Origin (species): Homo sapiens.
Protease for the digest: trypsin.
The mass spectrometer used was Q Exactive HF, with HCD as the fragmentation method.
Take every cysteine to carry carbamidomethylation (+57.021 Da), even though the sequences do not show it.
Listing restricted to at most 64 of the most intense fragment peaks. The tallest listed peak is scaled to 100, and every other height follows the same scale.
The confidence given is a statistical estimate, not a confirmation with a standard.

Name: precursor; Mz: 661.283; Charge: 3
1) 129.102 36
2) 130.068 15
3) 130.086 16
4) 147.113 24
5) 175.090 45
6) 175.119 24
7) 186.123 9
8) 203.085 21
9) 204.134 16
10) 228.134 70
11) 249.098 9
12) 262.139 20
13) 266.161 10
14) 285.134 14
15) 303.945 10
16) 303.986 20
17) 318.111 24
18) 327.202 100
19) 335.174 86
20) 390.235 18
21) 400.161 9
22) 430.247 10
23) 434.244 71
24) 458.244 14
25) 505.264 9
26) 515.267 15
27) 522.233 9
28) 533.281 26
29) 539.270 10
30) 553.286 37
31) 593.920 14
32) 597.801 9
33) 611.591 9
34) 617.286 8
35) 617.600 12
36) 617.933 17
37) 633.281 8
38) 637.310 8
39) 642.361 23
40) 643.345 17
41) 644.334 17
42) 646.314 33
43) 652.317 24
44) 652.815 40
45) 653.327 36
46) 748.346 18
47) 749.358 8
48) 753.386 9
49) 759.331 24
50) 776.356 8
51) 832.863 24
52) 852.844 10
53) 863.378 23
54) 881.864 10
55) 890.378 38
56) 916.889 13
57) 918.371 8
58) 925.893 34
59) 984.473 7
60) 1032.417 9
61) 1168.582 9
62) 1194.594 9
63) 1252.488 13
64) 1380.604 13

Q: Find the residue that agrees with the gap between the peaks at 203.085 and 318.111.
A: The gap is 115.026, which matches aspartate (D), residue mass 115.027.

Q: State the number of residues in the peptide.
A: 16 residues in total.

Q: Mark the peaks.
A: 147.11 (y1 +K), 262.14 (y2 +D), 390.24 (y3 +K), 505.26 (y4 +D), 748.35 (y6 +DQ), 863.38 (y7 +D), 1252.49 (y10 +EEM), 1380.60 (y11 +K), 759.33 (y12 2+ +H), 832.86 (y13 2+ +F), 890.38 (y14 2+ +D), 593.92 (y14 3+), 925.89 (y15 2+ +A), 617.60 (y15 3+), 203.09 (b2 +MA), 318.11 (b3 +D), 918.37 (b15 2+), 129.10 (y1-H2O), 130.09 (y1-NH3), 881.86 (y14-NH3 2+), 916.89 (y15-H2O 2+), 175.09 (a2), 400.16 (int(DFH)), 617.93 (y15 3+ isotope)

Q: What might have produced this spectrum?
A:
1. MADFHKEEMDDQDKDK, 99%